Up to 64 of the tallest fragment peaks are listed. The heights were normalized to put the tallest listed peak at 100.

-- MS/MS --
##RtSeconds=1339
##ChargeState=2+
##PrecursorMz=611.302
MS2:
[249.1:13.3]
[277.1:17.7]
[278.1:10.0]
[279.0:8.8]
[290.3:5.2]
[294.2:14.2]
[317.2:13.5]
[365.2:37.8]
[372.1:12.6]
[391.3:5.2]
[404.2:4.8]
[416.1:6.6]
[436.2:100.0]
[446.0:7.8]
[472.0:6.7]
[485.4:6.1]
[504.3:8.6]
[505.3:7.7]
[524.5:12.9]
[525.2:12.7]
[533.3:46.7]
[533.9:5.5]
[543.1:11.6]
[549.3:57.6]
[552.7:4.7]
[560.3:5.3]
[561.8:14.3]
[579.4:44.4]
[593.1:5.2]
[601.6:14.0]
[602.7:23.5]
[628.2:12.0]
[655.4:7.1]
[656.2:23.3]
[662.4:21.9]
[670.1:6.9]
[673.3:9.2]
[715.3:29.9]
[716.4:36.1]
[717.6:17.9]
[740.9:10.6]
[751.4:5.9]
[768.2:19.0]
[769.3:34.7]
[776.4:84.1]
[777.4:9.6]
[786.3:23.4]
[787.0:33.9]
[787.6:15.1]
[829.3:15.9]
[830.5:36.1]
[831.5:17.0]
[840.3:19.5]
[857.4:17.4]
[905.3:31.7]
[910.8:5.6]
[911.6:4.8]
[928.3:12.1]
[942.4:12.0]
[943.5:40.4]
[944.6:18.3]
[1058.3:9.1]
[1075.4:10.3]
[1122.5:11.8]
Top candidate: VGC(cam)ENLLAAM(ox)K [very strong, 99%]
Modifications: carbamidomethylation on C3 and oxidation on M10 | Formula: C50H88N14O17S2 | Monoisotopic mass: 1220.5893 Da | Intensity explained: 49% | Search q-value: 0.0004 | Order not shown by the fragments: none
Annotated peaks:
277.1 → y2-NH3
294.2 → y2
317.2 → b3
365.2 → y3
436.2 → y4
533.3 → y9²⁺
543.1 → b5-NH3
549.3 → y5
552.7 → y10-H2O²⁺
560.3 → b5
561.8 → y10²⁺
656.2 → b6-NH3
662.4 → y6
673.3 → b6
776.4 → y7
777.4 → y7 M+1
786.3 → b7
840.3 → b8-NH3
857.4 → b8
905.3 → y8
1075.4 → b10
1122.5 → y10

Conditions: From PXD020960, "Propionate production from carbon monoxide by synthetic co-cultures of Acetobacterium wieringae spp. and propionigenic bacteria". Species listed for the study: Acetobacterium wieringae and Anaerotignum neopropionicum DSM 3847. Conditions of this sample: strain: Acetobacterium wieringae strain JM + Anaerotignum neopropionicum DSM 3847; material: cell pellet; treatment: carbon monoxide with 20 mM acetate; medium: basal medium with 1 mM formate, 0.1 g/L yeast extract, 20 mM acetate, CO/N2/CO2 (50:30:20) headspace; time: day 15; extract: SDS lysate, in-gel trypsin digest; fraction: gel slice 1. The enzyme used for digestion was trypsin. Fragmentation: CID; instrument: LTQ Orbitrap. MS2 resolution: low (0.5 m/z tolerance).